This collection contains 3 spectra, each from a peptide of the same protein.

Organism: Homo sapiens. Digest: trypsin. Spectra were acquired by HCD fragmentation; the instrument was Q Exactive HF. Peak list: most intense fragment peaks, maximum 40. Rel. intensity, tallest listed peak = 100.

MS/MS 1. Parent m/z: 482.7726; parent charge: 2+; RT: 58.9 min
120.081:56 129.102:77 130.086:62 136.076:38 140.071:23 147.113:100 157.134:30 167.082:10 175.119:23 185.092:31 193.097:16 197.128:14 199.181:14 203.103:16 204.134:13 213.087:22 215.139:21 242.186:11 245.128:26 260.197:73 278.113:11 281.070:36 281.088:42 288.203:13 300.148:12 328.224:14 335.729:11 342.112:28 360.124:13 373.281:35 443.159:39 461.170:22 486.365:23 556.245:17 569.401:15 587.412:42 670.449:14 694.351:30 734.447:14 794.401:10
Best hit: ETM[+15.9949]TLILK - near certain
What each peak is:
120.081 56 n/a
129.102 77 y1-H2O
130.086 62 y1-NH3
136.076 38 n/a
140.071 23 n/a
147.113 100 y1
157.134 30 n/a
167.082 10 n/a
175.119 23 n/a
185.092 31 n/a
193.097 16 n/a
197.128 14 n/a
199.181 14 n/a
203.103 16 a2
204.134 13 n/a
213.087 22 b2-H2O
215.139 21 n/a
242.186 11 y2-H2O
245.128 26 n/a
260.197 73 y2
278.113 11 n/a
281.070 36 n/a
281.088 42 n/a
288.203 13 n/a
300.148 12 n/a
328.224 14 int TLI
335.729 11 n/a
342.112 28 n/a
360.124 13 b3-H2O
373.281 35 y3
443.159 39 n/a
461.170 22 b4-H2O
486.365 23 y4
556.245 17 n/a
569.401 15 y5-H2O
587.412 42 y5
670.449 14 y6-CH4SO
694.351 30 n/a
734.447 14 y6
794.401 10 n/a

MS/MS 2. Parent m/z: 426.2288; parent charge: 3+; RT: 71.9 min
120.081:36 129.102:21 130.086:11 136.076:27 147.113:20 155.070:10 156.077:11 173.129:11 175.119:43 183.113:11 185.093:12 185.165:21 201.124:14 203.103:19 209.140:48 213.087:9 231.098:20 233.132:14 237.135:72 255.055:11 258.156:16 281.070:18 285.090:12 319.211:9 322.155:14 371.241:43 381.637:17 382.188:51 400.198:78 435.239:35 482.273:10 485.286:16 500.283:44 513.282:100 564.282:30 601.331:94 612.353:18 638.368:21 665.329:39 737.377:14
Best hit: HVYLVTELM[+15.9949]R - near certain
What each peak is:
120.081 36 n/a
129.102 21 n/a
130.086 11 n/a
136.076 27 imm. Y
147.113 20 n/a
155.070 10 n/a
156.077 11 n/a
173.129 11 int VT-CO
175.119 43 y1
183.113 11 int VT-H2O
185.093 12 n/a
185.165 21 n/a
201.124 14 int VT
203.103 19 int TE-CO
209.140 48 a2
213.087 9 int TE-H2O
231.098 20 int TE
233.132 14 n/a
237.135 72 b2
255.055 11 n/a
258.156 16 y2-CH4SO
281.070 18 n/a
285.090 12 n/a
319.211 9 n/a
322.155 14 y2
371.241 43 y3-CH4SO
381.637 17 n/a
382.188 51 b3-H2O
400.198 78 b3
435.239 35 y3
482.273 10 n/a
485.286 16 a4
500.283 44 y4-CH4SO
513.282 100 b4
564.282 30 y4
601.331 94 y5-CH4SO
612.353 18 b5
638.368 21 n/a
665.329 39 y5
737.377 14 n/a

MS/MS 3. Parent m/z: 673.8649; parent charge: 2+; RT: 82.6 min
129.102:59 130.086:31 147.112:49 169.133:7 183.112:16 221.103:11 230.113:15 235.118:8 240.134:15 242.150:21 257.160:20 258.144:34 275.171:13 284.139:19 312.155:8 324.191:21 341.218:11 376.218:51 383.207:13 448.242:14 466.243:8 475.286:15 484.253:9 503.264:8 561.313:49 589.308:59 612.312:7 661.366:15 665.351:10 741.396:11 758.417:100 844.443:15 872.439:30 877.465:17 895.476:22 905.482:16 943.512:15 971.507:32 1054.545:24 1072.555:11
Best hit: [-17.0265]-QVLQHPWVTQK - near certain
What each peak is:
129.102 59 y1-H2O
130.086 31 y1-NH3
147.112 49 y1
169.133 7 n/a
183.112 16 a2
221.103 11 n/a
230.113 15 int TQ
235.118 8 int HP
240.134 15 n/a
242.150 21 int LQ
257.160 20 y2-H2O
258.144 34 y2-NH3
275.171 13 y2
284.139 19 int PW
312.155 8 n/a
324.191 21 b3
341.218 11 int VLQ
376.218 51 y3
383.207 13 int PWV
448.242 14 y7++
466.243 8 n/a
475.286 15 y4
484.253 9 int PWVT
503.264 8 y8-H2O++
561.313 49 a5
589.308 59 b5
612.312 7 int PWVTQ
661.366 15 y5
665.351 10 precursor-NH3++
741.396 11 y6-NH3
758.417 100 y6
844.443 15 a7
872.439 30 b7
877.465 17 y7-H2O
895.476 22 y7
905.482 16 n/a
943.512 15 a8
971.507 32 b8
1054.545 24 b9-H2O
1072.555 11 b9

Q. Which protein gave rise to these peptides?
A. Ribosomal protein S6 kinase alpha-1 (RPS6KA1, Q15418).

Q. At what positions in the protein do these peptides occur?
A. ETMTLILK (269-276), HVYLVTELMR (484-493), QVLQHPWVTQK (668-678).

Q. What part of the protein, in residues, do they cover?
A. The coverage comes to 29 of 735 residues, or 4%.